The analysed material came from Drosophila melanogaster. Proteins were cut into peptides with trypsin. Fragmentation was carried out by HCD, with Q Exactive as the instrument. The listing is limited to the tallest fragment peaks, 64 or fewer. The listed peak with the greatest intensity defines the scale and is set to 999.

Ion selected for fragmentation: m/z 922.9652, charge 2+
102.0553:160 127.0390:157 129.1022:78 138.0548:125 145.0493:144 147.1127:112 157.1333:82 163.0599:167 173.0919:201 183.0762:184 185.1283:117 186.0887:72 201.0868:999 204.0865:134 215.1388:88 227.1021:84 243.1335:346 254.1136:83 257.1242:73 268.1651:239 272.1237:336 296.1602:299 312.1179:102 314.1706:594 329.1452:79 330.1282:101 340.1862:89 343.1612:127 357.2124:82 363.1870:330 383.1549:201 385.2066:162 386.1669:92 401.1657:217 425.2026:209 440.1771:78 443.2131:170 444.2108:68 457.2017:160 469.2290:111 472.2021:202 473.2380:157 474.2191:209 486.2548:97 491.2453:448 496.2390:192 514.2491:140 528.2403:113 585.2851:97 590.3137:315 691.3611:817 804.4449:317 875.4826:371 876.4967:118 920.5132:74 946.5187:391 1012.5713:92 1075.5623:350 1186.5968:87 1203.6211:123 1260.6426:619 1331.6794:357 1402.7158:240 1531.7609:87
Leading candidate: EAIEAAGQEAAITVQSEK, probability 0.99
Mods: none
Theoretical neutral mass: 1843.9163 Da
Error: -0.3 ppm
Matched intensity: 79%
Backbone bonds with an ion: 15 of 17
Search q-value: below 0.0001
Fragment annotation: 147.1127 (y1); 363.1870 (y3); 491.2453 (y4); 590.3137 (y5); 691.3611 (y6); 804.4449 (y7); 875.4826 (y8); 946.5187 (y9); 1075.5623 (y10); 1203.6211 (y11); 1260.6426 (y12); 1331.6794 (y13); 1402.7158 (y14); 1531.7609 (y15); 201.0868 (b2); 314.1706 (b3); 443.2131 (b4); 514.2491 (b5); 585.2851 (b6); 129.1022 (y1-H2O); 473.2380 (y4-H2O); 474.2191 (y4-NH3); 1186.5968 (y11-NH3); 183.0762 (b2-H2O); 296.1602 (b3-H2O); 425.2026 (b4-H2O); 496.2390 (b5-H2O); 102.0553 (a1); 173.0919 (a2); 486.2548 (a5); 157.1333 (internal AI-CO); 185.1283 (internal AI); 186.0887 (internal GQ); 215.1388 (internal IT); 243.1335 (internal IE); 254.1136 (internal EAA-H2O); 257.1242 (internal AGQ); 272.1237 (internal EAA); 329.1452 (internal QEA); 357.2124 (internal AAIT); 385.2066 (internal AIEA); 386.1669 (internal AGQE); 444.2108 (internal VQSE)